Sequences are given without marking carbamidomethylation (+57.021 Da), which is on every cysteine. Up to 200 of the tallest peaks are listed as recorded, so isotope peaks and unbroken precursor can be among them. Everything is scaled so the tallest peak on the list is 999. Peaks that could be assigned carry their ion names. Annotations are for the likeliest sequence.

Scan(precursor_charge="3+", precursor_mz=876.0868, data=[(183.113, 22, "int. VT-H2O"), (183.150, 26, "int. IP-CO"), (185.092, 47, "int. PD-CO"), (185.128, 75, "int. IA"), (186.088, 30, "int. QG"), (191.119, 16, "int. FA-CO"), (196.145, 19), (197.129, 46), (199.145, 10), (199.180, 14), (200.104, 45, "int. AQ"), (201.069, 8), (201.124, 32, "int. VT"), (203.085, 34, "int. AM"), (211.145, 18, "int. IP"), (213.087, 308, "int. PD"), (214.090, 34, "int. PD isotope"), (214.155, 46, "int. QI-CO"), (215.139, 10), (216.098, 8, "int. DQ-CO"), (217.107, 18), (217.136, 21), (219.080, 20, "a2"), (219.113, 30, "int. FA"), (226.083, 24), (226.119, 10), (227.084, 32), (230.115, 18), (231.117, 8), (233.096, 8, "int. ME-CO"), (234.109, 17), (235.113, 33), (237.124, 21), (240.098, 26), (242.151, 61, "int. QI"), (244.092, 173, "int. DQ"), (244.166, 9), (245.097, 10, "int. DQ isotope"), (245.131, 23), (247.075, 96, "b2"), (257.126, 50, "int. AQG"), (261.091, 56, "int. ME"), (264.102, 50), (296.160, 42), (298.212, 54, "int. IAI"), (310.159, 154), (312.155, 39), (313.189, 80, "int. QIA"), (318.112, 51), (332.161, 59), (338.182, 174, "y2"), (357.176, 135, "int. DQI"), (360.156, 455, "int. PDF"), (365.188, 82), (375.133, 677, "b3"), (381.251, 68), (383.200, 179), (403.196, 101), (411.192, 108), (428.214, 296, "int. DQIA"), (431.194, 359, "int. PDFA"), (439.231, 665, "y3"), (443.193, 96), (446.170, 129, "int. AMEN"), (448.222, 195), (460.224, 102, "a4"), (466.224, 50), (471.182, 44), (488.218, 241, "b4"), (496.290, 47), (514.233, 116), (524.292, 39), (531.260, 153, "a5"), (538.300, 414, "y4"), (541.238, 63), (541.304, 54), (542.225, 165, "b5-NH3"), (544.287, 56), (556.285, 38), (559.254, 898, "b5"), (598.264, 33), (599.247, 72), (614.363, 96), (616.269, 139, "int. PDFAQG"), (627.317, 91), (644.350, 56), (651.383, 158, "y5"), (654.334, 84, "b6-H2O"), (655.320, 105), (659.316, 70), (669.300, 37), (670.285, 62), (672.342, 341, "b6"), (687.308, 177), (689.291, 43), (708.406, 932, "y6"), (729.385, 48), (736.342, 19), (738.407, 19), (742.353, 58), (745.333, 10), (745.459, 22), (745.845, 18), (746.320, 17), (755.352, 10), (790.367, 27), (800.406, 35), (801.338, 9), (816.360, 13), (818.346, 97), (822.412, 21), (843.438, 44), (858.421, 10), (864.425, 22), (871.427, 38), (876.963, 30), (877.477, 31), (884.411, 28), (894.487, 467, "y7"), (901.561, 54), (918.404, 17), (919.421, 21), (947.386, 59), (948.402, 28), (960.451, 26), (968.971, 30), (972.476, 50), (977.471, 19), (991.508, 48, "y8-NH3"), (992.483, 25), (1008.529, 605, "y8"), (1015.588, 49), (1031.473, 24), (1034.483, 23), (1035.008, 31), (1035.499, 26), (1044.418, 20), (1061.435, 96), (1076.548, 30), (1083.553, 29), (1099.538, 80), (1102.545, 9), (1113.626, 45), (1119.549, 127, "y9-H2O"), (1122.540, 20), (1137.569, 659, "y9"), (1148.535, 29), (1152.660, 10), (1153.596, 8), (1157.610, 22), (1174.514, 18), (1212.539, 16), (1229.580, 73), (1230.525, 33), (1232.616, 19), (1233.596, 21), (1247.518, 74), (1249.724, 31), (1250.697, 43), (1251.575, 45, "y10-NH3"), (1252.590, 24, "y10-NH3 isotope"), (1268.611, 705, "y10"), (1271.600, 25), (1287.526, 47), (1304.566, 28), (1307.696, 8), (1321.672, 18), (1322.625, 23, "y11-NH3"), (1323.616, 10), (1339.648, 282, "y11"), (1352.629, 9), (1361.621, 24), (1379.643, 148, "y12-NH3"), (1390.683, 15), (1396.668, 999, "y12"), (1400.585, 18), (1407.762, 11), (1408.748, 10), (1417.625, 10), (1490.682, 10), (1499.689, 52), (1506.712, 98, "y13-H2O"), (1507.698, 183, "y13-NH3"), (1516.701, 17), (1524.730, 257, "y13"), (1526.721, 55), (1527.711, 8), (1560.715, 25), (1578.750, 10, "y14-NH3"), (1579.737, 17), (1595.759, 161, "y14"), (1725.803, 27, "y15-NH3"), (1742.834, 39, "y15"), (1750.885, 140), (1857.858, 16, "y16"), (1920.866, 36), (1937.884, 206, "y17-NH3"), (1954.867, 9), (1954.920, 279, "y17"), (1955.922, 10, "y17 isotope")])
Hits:
1. MDQIAIPDFAQGAMENWGLVTYR | 0.99
Mods: none
Chemical formula: C117H176N30O35S2
Calculated mass: 2625.2356 Da
Precursor mass error: +1.1 ppm
Matched intensity: 71%
Species: Sordaria macrospora
Measured neutral mass: 2625.239 Da

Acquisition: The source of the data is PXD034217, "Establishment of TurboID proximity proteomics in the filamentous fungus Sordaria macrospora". Organism: Sordaria macrospora. The sample: material: mycelium; medium: Sordaria Westergaard's medium with 50 nM biotin and 40 mg/L arginine; time: 4 days growth; treatment: biotin boost 10 µM, 30 min; extract: biotin affinity purification (Strep-Tactin). Proteolysis was carried out with trypsin. The spectra were recorded on Q Exactive HF. Peaks come from MaxQuant's processed lists, in which most multiply charged fragments are given as 1+.